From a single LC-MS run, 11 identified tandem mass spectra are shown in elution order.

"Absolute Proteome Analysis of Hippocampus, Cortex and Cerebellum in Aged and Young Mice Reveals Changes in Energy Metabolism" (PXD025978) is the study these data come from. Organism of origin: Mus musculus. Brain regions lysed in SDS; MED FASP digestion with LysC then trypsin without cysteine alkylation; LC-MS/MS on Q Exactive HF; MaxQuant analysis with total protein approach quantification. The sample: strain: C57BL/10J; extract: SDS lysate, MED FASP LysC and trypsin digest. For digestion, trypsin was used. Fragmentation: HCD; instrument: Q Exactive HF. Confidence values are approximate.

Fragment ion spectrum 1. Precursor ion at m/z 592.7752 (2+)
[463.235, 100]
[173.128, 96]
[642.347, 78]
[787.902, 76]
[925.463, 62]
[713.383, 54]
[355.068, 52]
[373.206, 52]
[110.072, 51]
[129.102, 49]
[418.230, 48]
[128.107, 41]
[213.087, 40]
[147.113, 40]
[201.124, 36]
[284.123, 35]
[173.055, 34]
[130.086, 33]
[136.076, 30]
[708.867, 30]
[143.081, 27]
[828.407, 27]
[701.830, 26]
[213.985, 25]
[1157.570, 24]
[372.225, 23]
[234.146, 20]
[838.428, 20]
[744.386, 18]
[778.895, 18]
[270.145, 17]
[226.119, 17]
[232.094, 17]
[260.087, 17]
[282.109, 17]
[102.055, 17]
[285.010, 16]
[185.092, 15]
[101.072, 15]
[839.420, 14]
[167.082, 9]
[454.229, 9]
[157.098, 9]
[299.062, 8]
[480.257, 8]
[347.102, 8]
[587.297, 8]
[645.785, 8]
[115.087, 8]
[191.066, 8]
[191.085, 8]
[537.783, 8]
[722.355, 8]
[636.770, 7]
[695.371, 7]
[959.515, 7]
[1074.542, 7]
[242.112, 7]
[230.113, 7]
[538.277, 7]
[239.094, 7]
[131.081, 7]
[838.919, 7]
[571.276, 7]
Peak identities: y9++ = 463.235, y6+ = 642.347, y9+ = 925.463, y7+ = 713.383, y3+ = 373.206, y1-H2O+ = 129.102, y1+ = 147.113, internal-PDA = 284.123, b2+ = 173.055, y1-NH3+ = 130.086, y8+ = 828.407, internal-PAT = 270.145, a3+ = 232.094, b3+ = 260.087, immonium E = 102.055, y9-H2O++ = 454.229, y7-H2O+ = 695.371, internal-GSP = 242.112
Proposed peptides:
* DGSPDAPATPEK - firm

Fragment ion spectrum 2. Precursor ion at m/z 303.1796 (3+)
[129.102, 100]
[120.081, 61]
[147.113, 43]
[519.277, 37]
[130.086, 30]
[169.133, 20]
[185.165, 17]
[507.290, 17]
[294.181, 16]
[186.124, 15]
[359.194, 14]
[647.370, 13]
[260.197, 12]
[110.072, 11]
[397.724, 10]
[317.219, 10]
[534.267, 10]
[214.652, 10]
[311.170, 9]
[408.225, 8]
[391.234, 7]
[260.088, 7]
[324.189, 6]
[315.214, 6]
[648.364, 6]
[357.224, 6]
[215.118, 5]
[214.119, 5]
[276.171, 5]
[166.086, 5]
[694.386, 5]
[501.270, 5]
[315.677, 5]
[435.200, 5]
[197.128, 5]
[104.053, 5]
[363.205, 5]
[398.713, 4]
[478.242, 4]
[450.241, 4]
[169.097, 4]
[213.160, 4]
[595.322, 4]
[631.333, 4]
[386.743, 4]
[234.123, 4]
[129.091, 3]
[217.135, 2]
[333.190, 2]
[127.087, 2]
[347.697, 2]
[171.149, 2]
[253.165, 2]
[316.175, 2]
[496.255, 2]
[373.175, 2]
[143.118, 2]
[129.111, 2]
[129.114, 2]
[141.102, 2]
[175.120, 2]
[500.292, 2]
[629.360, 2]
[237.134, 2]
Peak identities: y1-H2O+ = 129.102, immonium F = 120.081, y1+ = 147.113, y5+ = 519.277, y1-NH3+ = 130.086, b3-H2O++ = 186.124, y6+ = 647.370, y2+ = 260.197, y7++ = 397.724, y3+ = 317.219, internal-SDG = 260.088, y6++ = 324.189, y5-H2O+ = 501.270, y6-NH3++ = 315.677, internal-FKS = 363.205, y6-H2O+ = 629.360
Proposed peptides:
* IFKSDGLK - firm

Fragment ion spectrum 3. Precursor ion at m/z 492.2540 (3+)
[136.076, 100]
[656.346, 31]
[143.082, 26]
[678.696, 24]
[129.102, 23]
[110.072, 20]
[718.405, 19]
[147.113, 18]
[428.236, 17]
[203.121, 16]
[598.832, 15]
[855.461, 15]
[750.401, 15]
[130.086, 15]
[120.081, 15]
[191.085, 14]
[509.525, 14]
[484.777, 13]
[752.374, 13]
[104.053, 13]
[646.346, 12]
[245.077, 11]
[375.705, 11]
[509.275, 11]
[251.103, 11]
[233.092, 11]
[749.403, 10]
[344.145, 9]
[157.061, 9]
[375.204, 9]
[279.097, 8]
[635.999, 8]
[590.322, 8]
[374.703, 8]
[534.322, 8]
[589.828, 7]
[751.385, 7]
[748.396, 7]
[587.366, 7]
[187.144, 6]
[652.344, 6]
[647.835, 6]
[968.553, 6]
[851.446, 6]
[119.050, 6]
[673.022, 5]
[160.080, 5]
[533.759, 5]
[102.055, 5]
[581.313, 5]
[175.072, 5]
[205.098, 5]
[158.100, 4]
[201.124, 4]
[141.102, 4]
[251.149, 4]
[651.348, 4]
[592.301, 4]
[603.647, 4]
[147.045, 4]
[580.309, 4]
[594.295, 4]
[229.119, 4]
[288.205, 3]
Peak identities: immonium Y = 136.076, y11++ = 656.346, y1-H2O+ = 129.102, immonium H = 110.072, y6+ = 718.405, y1+ = 147.113, y7++ = 428.236, y10++ = 598.832, y7+ = 855.461, y1-NH3+ = 130.086, y8++ = 484.777, immonium M = 104.053, internal-DE = 245.077, a2+ = 251.103, internal-DEV = 344.145, b2+ = 279.097, y10-NH3++ = 590.322, y10-H2O++ = 589.828, y5+ = 587.366, y11-NH3++ = 647.835, y8+ = 968.553, immonium E = 102.055, y2-NH3+ = 201.124, internal-LH = 251.149, internal-EV = 229.119
Proposed peptides:
* YDEVLHMVRNAK - firm

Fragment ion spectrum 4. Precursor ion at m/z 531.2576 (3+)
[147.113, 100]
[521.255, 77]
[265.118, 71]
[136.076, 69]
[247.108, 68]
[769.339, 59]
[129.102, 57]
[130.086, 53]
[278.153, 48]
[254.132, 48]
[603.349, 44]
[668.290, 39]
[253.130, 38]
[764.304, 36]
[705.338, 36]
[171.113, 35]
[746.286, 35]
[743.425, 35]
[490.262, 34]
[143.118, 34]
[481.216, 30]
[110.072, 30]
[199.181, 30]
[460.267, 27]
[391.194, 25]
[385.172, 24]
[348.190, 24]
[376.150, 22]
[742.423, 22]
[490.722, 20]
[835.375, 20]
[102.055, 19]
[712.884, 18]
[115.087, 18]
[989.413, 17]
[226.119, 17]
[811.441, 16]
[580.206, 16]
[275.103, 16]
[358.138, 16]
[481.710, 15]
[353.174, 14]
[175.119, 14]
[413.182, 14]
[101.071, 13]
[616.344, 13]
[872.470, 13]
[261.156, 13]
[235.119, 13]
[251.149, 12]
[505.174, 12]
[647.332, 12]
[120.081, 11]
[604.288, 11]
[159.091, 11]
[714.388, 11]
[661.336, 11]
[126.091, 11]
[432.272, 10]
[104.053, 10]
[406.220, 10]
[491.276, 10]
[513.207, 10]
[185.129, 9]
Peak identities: a2+ = 265.118, immonium Y = 136.076, y5+ = 603.349, b6+ = 764.304, y4+ = 490.262, y3+ = 391.194, a1+ = 102.055, b8+ = 989.413, b2-H2O+ = 275.103, y1+ = 175.119, immonium Q = 101.071, y7-NH3++ = 406.220
Proposed peptides:
* EYRPCDPQLVSER - good

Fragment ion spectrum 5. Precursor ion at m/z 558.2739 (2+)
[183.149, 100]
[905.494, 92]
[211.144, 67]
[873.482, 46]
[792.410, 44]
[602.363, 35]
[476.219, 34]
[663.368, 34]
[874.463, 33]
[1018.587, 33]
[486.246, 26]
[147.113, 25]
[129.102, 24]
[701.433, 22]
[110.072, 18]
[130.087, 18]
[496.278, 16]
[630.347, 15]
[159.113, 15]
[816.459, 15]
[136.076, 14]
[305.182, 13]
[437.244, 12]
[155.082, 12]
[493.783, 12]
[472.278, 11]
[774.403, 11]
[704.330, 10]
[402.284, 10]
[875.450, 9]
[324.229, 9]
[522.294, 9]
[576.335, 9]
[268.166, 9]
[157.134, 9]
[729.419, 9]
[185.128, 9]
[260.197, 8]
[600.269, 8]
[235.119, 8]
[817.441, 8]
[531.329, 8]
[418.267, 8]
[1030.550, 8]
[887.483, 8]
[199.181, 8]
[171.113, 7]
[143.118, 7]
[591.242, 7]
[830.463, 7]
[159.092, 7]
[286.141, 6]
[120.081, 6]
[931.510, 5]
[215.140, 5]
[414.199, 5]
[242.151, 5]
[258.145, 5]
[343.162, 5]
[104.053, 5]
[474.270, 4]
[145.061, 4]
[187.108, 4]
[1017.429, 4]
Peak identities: y4+ = 476.219, y9++ = 486.246, y1+ = 147.113, y1-H2O+ = 129.102, y1-NH3+ = 130.087, y6+ = 704.330, y5+ = 591.242, y2-H2O+ = 258.145, b2+ = 145.061
Proposed peptides:
* GSPGLLDPCEK - good
Probable co-eluting peptide: LATTVSAPDLK/2 at m/z 558.32, with b2+ = 185.128, y2+ = 260.197, y4+ = 472.278, y6+ = 630.347, y7+ = 729.419, y8+ = 830.463, y9+ = 931.510

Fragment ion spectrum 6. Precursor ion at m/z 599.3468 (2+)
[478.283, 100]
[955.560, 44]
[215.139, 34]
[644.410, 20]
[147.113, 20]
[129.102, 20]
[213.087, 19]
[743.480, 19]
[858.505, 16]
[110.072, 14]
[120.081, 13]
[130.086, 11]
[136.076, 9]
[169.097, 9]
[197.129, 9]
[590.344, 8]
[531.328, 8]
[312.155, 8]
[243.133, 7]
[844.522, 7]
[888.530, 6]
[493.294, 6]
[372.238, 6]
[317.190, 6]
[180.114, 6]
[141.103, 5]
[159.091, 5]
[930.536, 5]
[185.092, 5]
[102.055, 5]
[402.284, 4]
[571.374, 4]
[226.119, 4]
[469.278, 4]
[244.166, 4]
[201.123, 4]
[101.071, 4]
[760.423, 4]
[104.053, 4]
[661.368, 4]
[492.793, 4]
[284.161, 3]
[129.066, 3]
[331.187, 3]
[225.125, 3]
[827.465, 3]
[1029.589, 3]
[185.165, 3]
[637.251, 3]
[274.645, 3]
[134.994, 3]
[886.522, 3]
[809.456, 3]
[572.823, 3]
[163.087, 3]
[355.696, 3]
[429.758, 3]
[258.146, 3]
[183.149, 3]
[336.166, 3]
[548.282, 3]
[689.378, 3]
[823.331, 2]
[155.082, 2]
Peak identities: y8++ = 478.283, y8+ = 955.560, a2+ = 215.139, y5+ = 644.410, y1+ = 147.113, y1-H2O+ = 129.102, internal-PD = 213.087, y6+ = 743.480, y7+ = 858.505, y1-NH3+ = 130.086, p-H2O++ = 590.344, y4+ = 531.328, internal-PDV = 312.155, b2+ = 243.133, internal-PD-CO = 185.092, a1+ = 102.055, y3+ = 402.284, y8-H2O++ = 469.278, b2-H2O+ = 225.125, y7++ = 429.758
Proposed peptides:
* ELPDVLERVK - firm

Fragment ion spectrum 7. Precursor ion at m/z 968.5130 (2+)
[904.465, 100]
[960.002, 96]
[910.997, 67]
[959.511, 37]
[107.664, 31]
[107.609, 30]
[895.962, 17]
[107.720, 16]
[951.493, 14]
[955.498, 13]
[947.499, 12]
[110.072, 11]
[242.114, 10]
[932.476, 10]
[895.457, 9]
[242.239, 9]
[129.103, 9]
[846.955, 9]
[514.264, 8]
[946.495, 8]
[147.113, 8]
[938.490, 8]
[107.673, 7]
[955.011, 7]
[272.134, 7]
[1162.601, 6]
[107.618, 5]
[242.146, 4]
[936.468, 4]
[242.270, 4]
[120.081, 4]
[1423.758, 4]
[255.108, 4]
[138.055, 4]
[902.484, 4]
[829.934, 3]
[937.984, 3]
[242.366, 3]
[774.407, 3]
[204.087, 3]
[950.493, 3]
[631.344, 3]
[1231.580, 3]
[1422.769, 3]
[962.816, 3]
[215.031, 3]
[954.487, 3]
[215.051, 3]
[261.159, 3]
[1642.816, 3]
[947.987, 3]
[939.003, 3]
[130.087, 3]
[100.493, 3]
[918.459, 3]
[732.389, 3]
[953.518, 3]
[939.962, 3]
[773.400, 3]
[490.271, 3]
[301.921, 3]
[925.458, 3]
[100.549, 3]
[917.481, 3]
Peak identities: p-NH3++ = 960.002, y15++ = 910.997, p-H2O++ = 959.511, b15++ iso1 = 895.962, b15++ = 895.457, y1-H2O+ = 129.103, b4+ = 514.264, y1+ = 147.113, b2+ = 272.134, y10+ = 1162.601, immonium F = 120.081, b2-NH3+ = 255.108, y15-NH3++ = 902.484, b14++ = 829.934, b6+ = 774.407, y12+ = 1422.769, y1-NH3+ = 130.087, b13++ = 773.400
Proposed peptides:
* DRIEIFPSRMAQTIMK - good

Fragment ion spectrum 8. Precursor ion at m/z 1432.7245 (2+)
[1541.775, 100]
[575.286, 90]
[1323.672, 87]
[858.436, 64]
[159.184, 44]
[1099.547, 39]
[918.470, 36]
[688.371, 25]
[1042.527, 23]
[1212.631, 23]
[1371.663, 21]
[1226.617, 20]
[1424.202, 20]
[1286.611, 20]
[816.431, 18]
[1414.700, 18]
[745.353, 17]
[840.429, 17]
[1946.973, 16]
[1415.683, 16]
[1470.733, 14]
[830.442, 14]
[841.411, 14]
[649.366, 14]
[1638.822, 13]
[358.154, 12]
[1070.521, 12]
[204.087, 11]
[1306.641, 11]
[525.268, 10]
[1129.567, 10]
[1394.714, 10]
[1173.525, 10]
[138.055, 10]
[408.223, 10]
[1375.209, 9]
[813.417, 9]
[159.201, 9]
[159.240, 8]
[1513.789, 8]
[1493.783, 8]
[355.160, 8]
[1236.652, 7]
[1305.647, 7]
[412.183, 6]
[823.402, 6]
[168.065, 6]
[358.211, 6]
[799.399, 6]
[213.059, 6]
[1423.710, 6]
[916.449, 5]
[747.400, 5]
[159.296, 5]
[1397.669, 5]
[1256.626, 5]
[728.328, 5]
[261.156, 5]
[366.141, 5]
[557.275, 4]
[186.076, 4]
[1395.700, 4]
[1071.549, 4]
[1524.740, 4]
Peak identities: b14+ = 1541.775, y12+ = 1323.672, b21-H2O++ = 1099.547, y8+ = 918.470, b12+ = 1371.663, y11+ = 1226.617, p-NH3++ = 1424.202, b18+ = 1946.973, b13+ = 1470.733, y5+ = 649.366, b15+ = 1638.822, y12-NH3+ = 1306.641, y10+ = 1129.567, y13+ = 1394.714, y3+ = 408.223, y25++ = 1375.209, y14+ = 1493.783, y23++ = 1236.652, y12-H2O+ = 1305.647, p-H2O++ = 1423.710, y14++ = 747.400, b11+ = 1256.626, y2+ = 261.156, b9+ = 1071.549, b14-NH3+ = 1524.740
Proposed peptides:
* DYNPLLARQGQDVAPPPNPGDQIFNK - firm

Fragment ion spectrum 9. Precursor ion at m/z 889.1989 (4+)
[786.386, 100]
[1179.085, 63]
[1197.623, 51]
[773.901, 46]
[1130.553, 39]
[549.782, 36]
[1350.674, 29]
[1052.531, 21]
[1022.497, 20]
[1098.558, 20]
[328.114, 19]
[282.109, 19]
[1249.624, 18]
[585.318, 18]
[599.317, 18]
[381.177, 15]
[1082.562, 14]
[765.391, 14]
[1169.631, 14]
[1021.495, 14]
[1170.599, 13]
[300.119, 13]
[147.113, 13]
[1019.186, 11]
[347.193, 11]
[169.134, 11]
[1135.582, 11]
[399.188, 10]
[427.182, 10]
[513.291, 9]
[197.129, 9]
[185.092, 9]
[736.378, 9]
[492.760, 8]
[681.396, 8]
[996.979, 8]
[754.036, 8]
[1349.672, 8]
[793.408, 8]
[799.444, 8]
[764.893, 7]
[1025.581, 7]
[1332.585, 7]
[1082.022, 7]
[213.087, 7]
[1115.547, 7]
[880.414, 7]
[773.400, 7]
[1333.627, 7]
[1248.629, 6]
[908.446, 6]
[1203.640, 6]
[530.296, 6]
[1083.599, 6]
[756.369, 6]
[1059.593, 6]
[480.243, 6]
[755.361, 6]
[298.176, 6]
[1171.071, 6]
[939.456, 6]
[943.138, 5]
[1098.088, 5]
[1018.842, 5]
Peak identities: y22+++ = 786.386, y22++ = 1179.085, b11+ = 1197.623, y21++ = 1130.553, b10++ = 549.782, y29+++ = 1052.531, b10+ = 1098.558, b3-H2O+ = 282.109, b11++ = 599.317, b4-H2O+ = 381.177, a11+ = 1169.631, b3+ = 300.119, y1+ = 147.113, internal-VP-CO = 169.134, b4+ = 399.188, y10++ = 513.291, internal-VP = 197.129, a2+ = 185.092, y14++ = 736.378, b9++ = 492.760, y7+ = 681.396, y18++ = 996.979, y21+++ = 754.036, y15++ = 793.408, y10+ = 1025.581, y20++ = 1082.022, b2+ = 213.087, internal-PPGLD = 480.243, y17++ = 939.456, y26+++ = 943.138, y28+++ = 1018.842
Proposed peptides:
* DPSVTQVTRNVPPGLDEYNPFSDSRTPPPGSVK - firm
Probable co-eluting peptide: DDPVTNLNNAFEVAEK/2 at m/z 888.43, with b3+ = 328.114, y3+ = 347.193, b4+ = 427.182, b7+ = 755.361, y9+ = 1021.495, y11+ = 1248.629, y12+ = 1349.672

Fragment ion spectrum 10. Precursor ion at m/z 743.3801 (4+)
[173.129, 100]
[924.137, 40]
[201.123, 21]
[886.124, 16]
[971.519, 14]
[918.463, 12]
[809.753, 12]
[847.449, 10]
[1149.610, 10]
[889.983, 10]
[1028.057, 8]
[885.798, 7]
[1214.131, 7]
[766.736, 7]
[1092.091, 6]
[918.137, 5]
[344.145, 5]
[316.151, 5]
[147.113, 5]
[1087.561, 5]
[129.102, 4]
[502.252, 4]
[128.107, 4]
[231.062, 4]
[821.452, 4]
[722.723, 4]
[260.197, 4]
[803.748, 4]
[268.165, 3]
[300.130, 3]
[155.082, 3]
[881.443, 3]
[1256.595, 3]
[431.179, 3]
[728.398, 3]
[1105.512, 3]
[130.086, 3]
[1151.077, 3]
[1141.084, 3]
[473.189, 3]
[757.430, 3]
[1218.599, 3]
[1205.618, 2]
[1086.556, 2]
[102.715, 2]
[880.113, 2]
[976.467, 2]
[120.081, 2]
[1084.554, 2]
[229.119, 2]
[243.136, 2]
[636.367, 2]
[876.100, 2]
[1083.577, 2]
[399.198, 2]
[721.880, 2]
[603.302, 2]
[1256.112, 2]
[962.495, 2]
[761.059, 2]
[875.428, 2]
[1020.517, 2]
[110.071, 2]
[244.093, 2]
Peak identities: a2+ = 173.129, y22+++ = 924.137, b2+ = 201.123, y15++ = 971.519, y19+++ = 809.753, y20+++ = 847.449, y18++ = 1149.610, y14++ = 889.983, y16++ = 1028.057, y21+++ = 885.798, y19++ = 1214.131, y18+++ = 766.736, y17++ = 1092.091, internal-IDD = 344.145, b3+ = 316.151, y1+ = 147.113, y1-H2O+ = 129.102, internal-DD = 231.062, y13++ = 821.452, y2+ = 260.197, b4+ = 431.179, y17+++ = 728.398, y1-NH3+ = 130.086, y18-NH3++ = 1141.084, internal-DDLE = 473.189, y12++ = 757.430, y19-NH3++ = 1205.618, internal-ID = 229.119, y4-H2O++ = 243.136, y10++ = 636.367, y17-NH3++ = 1083.577, immonium H = 110.071, internal-DQ = 244.093
Proposed peptides:
* SIDDLEDQLYHQLEQNRRLTNELK - firm

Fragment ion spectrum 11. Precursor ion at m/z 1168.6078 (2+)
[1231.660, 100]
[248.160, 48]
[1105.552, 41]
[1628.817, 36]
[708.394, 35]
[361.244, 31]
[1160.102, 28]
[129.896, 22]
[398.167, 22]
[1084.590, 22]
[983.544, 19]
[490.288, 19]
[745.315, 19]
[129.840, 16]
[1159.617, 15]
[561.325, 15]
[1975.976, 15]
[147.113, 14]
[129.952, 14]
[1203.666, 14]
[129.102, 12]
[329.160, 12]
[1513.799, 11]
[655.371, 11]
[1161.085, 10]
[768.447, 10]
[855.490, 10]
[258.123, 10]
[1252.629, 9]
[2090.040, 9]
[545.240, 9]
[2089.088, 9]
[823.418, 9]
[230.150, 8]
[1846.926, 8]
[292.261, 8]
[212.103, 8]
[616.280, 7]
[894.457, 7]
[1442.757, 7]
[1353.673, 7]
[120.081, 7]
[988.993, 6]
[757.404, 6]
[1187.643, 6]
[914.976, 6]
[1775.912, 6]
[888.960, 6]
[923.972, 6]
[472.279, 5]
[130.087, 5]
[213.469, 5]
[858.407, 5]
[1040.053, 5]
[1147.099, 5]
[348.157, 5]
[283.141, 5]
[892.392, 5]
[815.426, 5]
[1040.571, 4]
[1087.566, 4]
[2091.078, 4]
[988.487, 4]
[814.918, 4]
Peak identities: b11+ = 1231.660, y2+ = 248.160, y10+ = 1105.552, b15+ = 1628.817, y6+ = 708.394, y3+ = 361.244, p-NH3++ = 1160.102, internal-PNAD = 398.167, b10+ = 1084.590, b9+ = 983.544, y4+ = 490.288, p-H2O++ = 1159.617, y5+ = 561.325, b18+ = 1975.976, y1+ = 147.113, a11+ = 1203.666, y1-H2O+ = 129.102, b3+ = 329.160, b14+ = 1513.799, b6+ = 655.371, b7+ = 768.447, b8+ = 855.490, b2+ = 258.123, y11+ = 1252.629, internal-PNADF = 545.240, y7+ = 823.418, y2-H2O+ = 230.150, b17+ = 1846.926, internal-PN = 212.103, y8+ = 894.457, b13+ = 1442.757, y12+ = 1353.673, immonium F = 120.081, b18++ iso1 = 988.993, b14++ = 757.404, b17-H2O++ = 914.976, b16+ = 1775.912, b17++ = 923.972, y4-H2O+ = 472.279, y1-NH3+ = 130.087, y19++ = 1040.053, internal-FAE = 348.157, internal-PNA = 283.141, b15++ iso1 = 815.426, b18++ = 988.487, b15++ = 814.918
Proposed peptides:
* AWAVARLSQTFPNADFAEITK - firm